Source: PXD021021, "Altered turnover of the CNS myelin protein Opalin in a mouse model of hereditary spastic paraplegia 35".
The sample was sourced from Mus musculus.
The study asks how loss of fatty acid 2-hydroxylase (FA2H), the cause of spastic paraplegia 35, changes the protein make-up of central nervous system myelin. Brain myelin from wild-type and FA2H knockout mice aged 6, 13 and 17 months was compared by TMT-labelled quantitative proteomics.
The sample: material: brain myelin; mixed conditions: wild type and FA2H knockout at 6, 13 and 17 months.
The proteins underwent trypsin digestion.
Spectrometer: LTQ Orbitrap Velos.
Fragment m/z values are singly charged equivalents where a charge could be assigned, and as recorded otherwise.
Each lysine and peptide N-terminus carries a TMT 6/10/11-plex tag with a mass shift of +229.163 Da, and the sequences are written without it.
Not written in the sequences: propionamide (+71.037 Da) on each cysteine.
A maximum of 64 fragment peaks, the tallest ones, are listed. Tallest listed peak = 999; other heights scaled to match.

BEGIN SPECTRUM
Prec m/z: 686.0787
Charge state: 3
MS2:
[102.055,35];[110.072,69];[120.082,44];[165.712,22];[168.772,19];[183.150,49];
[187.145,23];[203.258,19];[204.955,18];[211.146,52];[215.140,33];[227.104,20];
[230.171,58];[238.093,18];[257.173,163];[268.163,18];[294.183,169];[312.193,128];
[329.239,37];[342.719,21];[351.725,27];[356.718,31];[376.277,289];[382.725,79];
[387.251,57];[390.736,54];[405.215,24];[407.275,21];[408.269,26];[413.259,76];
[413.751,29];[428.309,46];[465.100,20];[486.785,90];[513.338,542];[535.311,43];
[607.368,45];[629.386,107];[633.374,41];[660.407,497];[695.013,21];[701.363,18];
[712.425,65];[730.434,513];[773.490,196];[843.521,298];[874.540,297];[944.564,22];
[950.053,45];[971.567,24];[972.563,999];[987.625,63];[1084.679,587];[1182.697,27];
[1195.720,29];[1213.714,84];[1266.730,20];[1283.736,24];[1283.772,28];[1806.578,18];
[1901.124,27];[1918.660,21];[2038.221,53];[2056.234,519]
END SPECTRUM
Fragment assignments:
376.277: y1
513.338: y2
257.173: y2²⁺
660.407: y3
773.490: y4
387.251: y4²⁺
874.540: y5
987.625: y6
1084.679: y7
1213.714: y8
607.368: y8²⁺
329.239: b1
428.309: b2
629.386: b4
730.434: b5
843.521: b6
972.563: b7
1182.697: b9
1283.736: b10
1195.720: y8-H2O
712.425: b5-H2O
1266.730: b10-NH3
944.564: a7
2056.234: p
183.150: int PL-CO
187.145: int TI-CO
211.146: int PL
215.140: int TI
227.104: int EP
294.183: int PLT-H2O
312.193: int PLT
102.055: Imm-E
110.072: Imm-H
120.082: Imm-F
230.171: cleaved tag
Candidates: {"VVSNTIEPLTLFHK": 0.99}
PTMs: only the fixed ones | Mass error: +0.4 ppm | Backbone bonds with an ion: 12 of 13 | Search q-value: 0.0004 | From protein: Microtubule-associated protein 1A (Map1a, Q9QYR6) | Organism: Mus musculus | Observed mass: 2055.214 Da | Order taken from the database: S3-N4